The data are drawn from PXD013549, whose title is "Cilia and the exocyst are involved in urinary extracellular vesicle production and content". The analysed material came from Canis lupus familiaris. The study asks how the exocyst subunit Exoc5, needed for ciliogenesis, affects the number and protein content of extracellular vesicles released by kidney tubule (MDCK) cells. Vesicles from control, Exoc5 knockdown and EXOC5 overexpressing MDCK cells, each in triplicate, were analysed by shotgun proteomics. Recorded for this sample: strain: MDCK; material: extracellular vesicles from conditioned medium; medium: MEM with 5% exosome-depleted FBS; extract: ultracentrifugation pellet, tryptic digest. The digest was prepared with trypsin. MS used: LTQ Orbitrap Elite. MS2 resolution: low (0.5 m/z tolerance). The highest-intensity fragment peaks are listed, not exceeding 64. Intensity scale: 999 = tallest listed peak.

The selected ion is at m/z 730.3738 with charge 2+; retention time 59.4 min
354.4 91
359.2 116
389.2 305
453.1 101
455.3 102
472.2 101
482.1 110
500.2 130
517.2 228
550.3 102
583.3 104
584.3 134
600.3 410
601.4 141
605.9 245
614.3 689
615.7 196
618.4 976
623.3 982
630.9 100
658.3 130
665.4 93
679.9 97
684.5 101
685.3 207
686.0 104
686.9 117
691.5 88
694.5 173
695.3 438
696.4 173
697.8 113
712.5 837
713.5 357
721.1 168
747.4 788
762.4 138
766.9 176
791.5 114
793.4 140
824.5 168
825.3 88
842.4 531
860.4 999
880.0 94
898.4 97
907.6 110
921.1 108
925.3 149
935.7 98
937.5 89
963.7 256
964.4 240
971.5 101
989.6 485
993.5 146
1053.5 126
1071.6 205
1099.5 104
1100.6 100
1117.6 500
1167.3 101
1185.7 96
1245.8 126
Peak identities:
389.2 y3
517.2 y4
618.4 y5
747.4 y6
860.4 y7
989.6 y8
1117.6 y9
1245.8 y10
623.3 y10²⁺
679.9 y11²⁺
600.3 b5
842.4 b7
1071.6 b9
1185.7 b10
971.5 y8-H2O
583.3 b5-NH3
695.3 b6-H2O
824.5 b7-H2O
825.3 b7-H2O 13C
Peptide matches:
#1 TLQQELETQNQK | confident
Chemical formula: C60H102N18O24 | Theoretical neutral mass: 1458.7314 Da | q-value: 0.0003 | From protein: Kinesin-like protein (KIF23, A0A8C0YX46) | Organism: Canis lupus | Neutral mass: 1458.733 Da